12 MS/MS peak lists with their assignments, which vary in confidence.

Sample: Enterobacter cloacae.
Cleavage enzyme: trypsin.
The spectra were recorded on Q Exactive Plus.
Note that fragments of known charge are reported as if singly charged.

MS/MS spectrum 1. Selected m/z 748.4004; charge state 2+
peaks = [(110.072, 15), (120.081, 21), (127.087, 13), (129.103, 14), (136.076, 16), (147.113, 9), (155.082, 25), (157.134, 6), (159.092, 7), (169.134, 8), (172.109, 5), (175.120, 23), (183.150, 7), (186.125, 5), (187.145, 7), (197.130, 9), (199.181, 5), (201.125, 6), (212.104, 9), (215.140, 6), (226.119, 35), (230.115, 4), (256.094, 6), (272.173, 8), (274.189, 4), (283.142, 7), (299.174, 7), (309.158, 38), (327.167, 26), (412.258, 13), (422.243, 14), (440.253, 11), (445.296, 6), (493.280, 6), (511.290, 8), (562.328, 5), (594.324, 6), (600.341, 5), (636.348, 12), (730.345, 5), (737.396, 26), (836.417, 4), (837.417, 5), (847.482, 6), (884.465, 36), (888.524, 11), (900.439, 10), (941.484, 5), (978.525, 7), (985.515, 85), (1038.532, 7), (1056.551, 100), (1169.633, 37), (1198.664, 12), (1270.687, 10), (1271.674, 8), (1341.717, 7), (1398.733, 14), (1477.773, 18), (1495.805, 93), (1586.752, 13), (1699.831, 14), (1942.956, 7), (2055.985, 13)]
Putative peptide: PGATLATFTSAGFVR
Confidence: 0.99
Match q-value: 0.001
Interpreted peaks:
120.081: immonium F
127.087: a2
155.082: b2
175.120: y1
187.145: TL-28 internal
197.130: TL-18 internal
212.104: GAT-18 internal
215.140: TL internal
226.119: b3
230.115: GAT internal
274.189: y2
299.174: a4
309.158: b4-18
327.167: b4
412.258: a5
422.243: b5-18
440.253: b5
493.280: b6-18
511.290: b6
594.324: b7-18
636.348: y6
737.396: y7
884.465: y8
985.515: y9
1038.532: y10-18
1056.551: y10
1169.633: y11
1270.687: y12
1341.717: y13
1398.733: y14
1495.805: prec

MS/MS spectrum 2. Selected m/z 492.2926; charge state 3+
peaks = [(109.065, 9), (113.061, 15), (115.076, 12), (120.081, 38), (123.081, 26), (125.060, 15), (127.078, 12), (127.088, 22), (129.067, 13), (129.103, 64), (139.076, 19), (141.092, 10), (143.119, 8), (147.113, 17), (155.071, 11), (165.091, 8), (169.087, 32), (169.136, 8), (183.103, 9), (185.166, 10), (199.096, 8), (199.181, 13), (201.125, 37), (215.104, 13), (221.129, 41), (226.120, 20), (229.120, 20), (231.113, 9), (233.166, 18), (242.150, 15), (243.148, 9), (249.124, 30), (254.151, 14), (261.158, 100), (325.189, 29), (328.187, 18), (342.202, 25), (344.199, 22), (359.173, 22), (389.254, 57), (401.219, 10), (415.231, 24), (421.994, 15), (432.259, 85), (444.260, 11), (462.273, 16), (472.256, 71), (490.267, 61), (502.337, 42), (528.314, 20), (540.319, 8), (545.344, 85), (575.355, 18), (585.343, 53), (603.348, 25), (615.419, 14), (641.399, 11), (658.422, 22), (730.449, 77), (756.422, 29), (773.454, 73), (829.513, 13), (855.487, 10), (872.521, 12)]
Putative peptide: AGLTFLVDLIK(+43.01)NK
Confidence: 0.90
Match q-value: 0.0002
Interpreted peaks:
120.081: immonium F
129.067: b2
129.103: y1-18
147.113: y1
201.125: DL-28 internal
215.104: VD internal
221.129: TF-28 internal
229.120: DL internal
231.113: TF-18 internal
242.150: b3
243.148: y2-18
249.124: TF internal
261.158: y2
325.189: b4-18
328.187: LVD internal
342.202: DLI internal
415.231: y3-17
432.259: y3
462.273: a5
472.256: b5-18
490.267: b5
528.314: y4-17
545.344: y4
575.355: a6
585.343: b6-18
603.348: b6
641.399: y5-17
658.422: y5
756.422: y6-17
773.454: y6
855.487: y7-17
872.521: y7

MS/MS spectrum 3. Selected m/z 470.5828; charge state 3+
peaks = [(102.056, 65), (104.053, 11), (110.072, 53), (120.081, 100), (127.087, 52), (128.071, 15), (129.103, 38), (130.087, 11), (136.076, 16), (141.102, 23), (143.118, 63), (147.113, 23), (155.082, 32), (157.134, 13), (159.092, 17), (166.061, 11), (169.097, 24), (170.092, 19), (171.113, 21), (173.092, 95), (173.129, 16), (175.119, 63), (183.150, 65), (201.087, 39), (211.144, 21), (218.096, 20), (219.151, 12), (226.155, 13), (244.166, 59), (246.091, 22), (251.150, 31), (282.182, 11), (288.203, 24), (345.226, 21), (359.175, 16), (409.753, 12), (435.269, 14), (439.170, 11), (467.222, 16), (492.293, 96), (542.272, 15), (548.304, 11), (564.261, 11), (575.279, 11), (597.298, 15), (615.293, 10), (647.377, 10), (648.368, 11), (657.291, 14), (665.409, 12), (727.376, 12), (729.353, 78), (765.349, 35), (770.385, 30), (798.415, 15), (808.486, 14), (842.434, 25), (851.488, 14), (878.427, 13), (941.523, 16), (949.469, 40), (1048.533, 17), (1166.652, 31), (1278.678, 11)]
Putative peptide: AENMLWHK(+43.01)LPK
Confidence: 0.75
Interpreted peaks:
102.056: immonium E
104.053: immonium M
110.072: immonium H
129.103: y1-18
130.087: y1-17
147.113: y1
159.092: immonium W
173.092: a2
201.087: b2
226.155: y2-18
244.166: y2
359.175: NML internal
575.279: b9-17^2
665.409: y5
851.488: y6

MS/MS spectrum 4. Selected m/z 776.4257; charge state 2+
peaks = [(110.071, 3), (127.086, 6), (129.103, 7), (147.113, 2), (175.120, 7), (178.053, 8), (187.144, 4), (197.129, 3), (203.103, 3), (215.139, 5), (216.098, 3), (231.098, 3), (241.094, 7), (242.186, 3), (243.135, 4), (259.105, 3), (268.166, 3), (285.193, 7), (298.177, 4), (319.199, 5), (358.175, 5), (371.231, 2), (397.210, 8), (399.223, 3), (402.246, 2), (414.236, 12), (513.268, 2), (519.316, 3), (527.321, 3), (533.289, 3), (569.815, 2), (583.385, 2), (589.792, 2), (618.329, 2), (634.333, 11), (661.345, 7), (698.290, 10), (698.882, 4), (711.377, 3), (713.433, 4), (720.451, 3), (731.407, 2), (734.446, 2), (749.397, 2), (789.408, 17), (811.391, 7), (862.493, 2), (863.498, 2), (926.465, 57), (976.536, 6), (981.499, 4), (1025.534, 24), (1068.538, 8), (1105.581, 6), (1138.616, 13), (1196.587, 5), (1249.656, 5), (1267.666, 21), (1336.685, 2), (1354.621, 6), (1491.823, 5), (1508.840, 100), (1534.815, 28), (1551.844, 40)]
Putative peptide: LK(+43.01)EIVHQQMGGLR
Confidence: 0.70
Alternative assignments: (+43.01)-LKEIVHQQMGGLR (0.15)
The fragments leave the site open.
Interpreted peaks (best match):
110.071: immonium H
175.120: y1
268.166: b2-17
285.193: b2
397.210: b3-17
402.246: y4
414.236: b3
513.268: y9^2
527.321: b4
533.289: y5
569.815: y10^2
634.333: y11^2
661.345: y6
711.377: y12-17^2
789.408: y7
926.465: y8
1025.534: y9
1138.616: y10
1249.656: y11-18
1267.666: y11
1551.844: prec

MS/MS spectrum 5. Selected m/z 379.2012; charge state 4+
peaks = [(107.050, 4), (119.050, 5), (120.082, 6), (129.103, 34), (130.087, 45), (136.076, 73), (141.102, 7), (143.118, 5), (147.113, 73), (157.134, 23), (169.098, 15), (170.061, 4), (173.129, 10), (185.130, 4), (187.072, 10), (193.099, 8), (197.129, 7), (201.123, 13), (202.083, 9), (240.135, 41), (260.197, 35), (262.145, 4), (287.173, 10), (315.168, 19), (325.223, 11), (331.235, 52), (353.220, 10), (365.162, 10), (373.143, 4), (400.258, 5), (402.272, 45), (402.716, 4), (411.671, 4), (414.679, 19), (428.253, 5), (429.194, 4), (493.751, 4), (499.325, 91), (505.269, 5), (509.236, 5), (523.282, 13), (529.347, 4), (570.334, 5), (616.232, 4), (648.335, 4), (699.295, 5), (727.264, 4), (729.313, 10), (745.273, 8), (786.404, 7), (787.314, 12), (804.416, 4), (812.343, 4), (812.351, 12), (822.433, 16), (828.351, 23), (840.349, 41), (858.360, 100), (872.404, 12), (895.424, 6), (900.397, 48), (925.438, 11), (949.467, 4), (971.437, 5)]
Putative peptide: LSGGLTYGEIPAAIK, carrying an aluminium ion in place of three protons (+23.958 Da) at an undetermined site
Confidence: 0.90
Interpreted peaks:
129.103: y1-18
130.087: y1-17
136.076: immonium Y
141.102: PA-28 internal
147.113: y1
157.134: AI-28 internal
169.098: PA internal
173.129: a2
185.130: AI internal
201.123: b2
202.083: SGG internal
240.135: b3-18
260.197: y2
287.173: a4
315.168: b4
331.235: y3
353.220: IPAA internal
400.258: a5
402.272: y4
402.716: y8-18^2
428.253: b5
499.325: y5
505.269: prec^3
648.335: y13-18^2
804.416: y8-18
822.433: y8

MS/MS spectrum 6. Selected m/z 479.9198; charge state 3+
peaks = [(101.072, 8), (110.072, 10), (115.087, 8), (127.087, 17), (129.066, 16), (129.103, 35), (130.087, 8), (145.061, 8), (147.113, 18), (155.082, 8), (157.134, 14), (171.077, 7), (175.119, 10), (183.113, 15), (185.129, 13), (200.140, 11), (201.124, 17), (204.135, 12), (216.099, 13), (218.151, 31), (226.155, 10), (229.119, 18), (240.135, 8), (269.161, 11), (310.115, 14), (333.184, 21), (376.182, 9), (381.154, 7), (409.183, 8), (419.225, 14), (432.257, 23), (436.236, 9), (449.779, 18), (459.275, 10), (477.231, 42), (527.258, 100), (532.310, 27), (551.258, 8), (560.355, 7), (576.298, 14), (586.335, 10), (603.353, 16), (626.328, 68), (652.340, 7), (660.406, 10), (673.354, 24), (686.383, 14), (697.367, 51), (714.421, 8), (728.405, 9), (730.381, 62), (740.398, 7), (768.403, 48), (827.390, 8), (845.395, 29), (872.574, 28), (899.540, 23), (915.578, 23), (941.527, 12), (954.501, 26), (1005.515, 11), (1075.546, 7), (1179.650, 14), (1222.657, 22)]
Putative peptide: AGSPK(+43.01)SVAAVGHDAK
Confidence: 0.85
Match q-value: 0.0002
Interpreted peaks:
101.072: a2
110.072: immonium H
129.066: b2
129.103: y1-18
130.087: y1-17
147.113: y1
200.140: y2-18
201.124: y2-17
216.099: b3
218.151: y2
310.115: GHD internal
381.154: GHDA internal
409.183: VGHD internal
527.258: y5
626.328: y6
652.340: b7-18
697.367: y7
768.403: y8
954.501: y10
1222.657: y12

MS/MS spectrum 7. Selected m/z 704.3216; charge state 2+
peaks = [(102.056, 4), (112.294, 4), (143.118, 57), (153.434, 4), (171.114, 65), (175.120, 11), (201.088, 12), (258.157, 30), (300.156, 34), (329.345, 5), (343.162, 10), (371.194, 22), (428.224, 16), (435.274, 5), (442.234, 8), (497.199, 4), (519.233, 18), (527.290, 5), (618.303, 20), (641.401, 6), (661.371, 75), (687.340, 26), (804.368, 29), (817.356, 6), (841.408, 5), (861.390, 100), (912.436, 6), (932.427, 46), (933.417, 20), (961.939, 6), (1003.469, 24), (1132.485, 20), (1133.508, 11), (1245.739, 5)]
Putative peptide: AVEAAGGE(+57.02)VC(+57.02)MTR
Confidence: 0.65
Alternative assignments: AVEAAGGEVC(+57.02)M(+57.02)TR (0.05)
The fragments leave the site open.
Interpreted peaks (best match):
102.056: immonium E
143.118: a2
171.114: b2
175.120: y1
258.157: y2-18
300.156: b3
343.162: GE(+57.02)V internal
371.194: b4
442.234: b5
519.233: y9^2
841.408: b9
1132.485: b11

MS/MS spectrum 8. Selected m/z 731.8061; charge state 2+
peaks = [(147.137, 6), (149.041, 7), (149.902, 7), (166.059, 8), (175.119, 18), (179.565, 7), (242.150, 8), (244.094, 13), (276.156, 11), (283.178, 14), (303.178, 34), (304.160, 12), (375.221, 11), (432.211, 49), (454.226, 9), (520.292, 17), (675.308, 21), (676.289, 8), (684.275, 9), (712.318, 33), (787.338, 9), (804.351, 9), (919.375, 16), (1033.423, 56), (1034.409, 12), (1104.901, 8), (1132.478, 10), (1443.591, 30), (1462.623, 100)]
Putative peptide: GGESVNDQ(+0.98)GAEDQR
Confidence: 0.90
Alternative assignments: GGESVNDQGAEDQ(+0.98)R (0.05)
The fragments leave the site open.
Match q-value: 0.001
Interpreted peaks (best match):
175.119: y1
244.094: b3
303.178: y2
675.308: y6
804.351: y7
919.375: y8
1033.423: y9

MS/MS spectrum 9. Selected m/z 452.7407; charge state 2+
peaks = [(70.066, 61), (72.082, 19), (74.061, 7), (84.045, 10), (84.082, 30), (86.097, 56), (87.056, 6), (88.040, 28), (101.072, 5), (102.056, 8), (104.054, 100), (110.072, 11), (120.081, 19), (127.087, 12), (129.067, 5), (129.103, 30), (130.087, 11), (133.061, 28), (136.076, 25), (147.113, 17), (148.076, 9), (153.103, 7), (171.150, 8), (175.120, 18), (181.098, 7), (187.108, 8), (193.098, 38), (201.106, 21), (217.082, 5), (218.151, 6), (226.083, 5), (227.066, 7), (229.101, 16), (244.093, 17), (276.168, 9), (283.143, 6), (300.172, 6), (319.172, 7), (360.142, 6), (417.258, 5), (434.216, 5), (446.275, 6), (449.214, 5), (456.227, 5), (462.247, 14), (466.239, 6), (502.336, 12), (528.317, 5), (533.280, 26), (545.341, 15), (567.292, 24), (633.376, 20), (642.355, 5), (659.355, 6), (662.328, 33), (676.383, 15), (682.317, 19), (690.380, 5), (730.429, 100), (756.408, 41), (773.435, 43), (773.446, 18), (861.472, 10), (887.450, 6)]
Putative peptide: MPMVQK(+43.01)K
Confidence: 0.90
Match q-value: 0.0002
Interpreted peaks:
70.066: immonium P
72.082: immonium V
84.045: immonium Q-17
84.082: immonium K-17
101.072: immonium Q
104.054: immonium M
129.103: y1-18
130.087: y1-17
147.113: y1
201.106: a2
229.101: b2
360.142: b3
446.275: y3
456.227: PMVQ internal
528.317: y4-17
545.341: y4
659.355: y5-17
676.383: y5
756.408: y6-17
773.435: y6

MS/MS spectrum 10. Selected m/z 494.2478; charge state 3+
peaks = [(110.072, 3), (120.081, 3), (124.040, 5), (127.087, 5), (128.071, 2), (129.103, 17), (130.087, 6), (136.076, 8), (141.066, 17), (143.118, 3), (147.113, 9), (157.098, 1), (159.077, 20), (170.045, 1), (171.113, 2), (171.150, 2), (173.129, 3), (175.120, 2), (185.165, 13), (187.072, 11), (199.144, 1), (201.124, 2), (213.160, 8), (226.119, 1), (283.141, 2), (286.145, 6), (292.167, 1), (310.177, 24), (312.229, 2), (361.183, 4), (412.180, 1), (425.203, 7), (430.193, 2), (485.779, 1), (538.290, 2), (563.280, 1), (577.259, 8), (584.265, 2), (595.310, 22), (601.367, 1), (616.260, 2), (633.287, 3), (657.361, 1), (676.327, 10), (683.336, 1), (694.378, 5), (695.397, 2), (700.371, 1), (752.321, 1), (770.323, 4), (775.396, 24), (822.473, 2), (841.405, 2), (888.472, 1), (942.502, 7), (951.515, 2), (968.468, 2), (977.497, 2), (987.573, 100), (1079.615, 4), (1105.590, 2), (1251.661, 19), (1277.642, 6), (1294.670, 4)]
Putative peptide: unassigned

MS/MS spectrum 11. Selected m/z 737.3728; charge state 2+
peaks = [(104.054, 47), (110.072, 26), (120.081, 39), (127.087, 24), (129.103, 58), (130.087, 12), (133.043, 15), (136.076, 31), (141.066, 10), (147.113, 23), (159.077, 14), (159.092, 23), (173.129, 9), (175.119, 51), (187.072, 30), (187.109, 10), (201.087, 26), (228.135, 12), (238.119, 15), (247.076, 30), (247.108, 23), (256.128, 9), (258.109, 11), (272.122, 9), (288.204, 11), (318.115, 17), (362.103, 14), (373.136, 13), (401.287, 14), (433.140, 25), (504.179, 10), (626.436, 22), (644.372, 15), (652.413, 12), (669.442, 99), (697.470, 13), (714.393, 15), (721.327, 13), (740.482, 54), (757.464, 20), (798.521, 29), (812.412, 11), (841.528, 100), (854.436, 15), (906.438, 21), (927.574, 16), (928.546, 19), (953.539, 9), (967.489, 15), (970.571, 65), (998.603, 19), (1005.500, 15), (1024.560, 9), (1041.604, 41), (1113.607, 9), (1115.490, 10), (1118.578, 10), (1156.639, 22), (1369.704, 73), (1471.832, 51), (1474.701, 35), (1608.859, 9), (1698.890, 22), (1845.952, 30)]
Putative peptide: ADMDAETAPK(+43.01)LLR
Confidence: 0.90
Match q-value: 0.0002
Interpreted peaks:
104.054: immonium M
159.077: a2
175.119: y1
187.072: b2
288.204: y2
318.115: b3
362.103: DMD internal
401.287: y3
433.140: b4
504.179: b5
652.413: y5-17
669.442: y5
740.482: y6
841.528: y7
953.539: y8-17
970.571: y8
1041.604: y9
1156.639: y10

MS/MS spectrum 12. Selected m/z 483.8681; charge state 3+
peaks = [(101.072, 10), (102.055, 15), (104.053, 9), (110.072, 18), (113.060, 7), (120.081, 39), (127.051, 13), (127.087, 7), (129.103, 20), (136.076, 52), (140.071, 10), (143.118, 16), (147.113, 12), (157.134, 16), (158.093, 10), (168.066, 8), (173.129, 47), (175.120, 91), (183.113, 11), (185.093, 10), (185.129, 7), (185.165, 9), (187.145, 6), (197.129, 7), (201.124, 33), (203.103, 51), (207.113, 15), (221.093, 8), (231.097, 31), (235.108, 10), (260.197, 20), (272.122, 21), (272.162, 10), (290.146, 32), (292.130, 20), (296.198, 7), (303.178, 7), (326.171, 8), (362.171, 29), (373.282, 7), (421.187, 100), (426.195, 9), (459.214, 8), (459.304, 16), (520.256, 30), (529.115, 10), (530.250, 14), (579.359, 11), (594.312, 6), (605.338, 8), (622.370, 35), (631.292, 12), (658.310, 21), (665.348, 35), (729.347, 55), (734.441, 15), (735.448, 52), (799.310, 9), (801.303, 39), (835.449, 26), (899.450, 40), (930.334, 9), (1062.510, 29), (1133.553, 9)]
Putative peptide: GDVLNYDEVMDR + an aluminium ion in place of three protons (+23.958 Da) (site open)
Confidence: 0.90
Interpreted peaks:
102.055: immonium E
104.053: immonium M
136.076: immonium Y
158.093: y1-17
175.120: y1
272.122: b3
290.146: y2
421.187: y3
520.256: y4
631.292: y5-18
801.303: b7
930.334: b8